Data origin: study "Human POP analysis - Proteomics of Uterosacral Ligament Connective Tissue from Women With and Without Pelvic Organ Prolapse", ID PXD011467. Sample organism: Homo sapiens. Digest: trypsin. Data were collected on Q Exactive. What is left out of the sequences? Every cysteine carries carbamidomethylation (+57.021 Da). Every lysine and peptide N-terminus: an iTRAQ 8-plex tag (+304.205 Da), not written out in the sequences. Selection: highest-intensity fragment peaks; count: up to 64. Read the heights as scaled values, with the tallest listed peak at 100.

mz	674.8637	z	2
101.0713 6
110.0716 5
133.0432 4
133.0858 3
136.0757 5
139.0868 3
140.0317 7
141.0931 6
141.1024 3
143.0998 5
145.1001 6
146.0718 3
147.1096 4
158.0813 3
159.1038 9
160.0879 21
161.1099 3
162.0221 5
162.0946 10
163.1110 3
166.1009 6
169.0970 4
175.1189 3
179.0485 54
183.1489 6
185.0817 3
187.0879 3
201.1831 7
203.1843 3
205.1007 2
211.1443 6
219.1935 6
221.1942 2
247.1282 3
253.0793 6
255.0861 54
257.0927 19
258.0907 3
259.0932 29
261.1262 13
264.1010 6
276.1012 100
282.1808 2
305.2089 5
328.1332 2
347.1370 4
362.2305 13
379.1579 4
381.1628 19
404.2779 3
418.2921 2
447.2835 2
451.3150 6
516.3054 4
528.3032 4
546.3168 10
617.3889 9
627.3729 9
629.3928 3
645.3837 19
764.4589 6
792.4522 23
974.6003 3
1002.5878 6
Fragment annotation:
mz,ion
179.0485,y1 +C
276.1012,y2 +P
347.1370,y3 +A
362.2305,b1 +G
546.3168,b3 +PS
645.3837,b4 +V
792.4522,b5 +F
1002.5878,b7 +PL
258.0907,y2-18
528.3032,b3-18
627.3729,b4-18
617.3889,a4
764.4589,a5
974.6003,a7
282.1808,internal PLA
133.0432,C(cam) immonium
305.2089,tag ion
Hits:
1. GPSVFPLAPC (very high)
Chemical formula: C55[13C]7H97N14[15N]O16S
Monoisotopic mass: 1347.7164 Da
Intensity explained: 45%
Precursor neutral mass: 1347.713 Da
Cleavage: one end was not made by the enzyme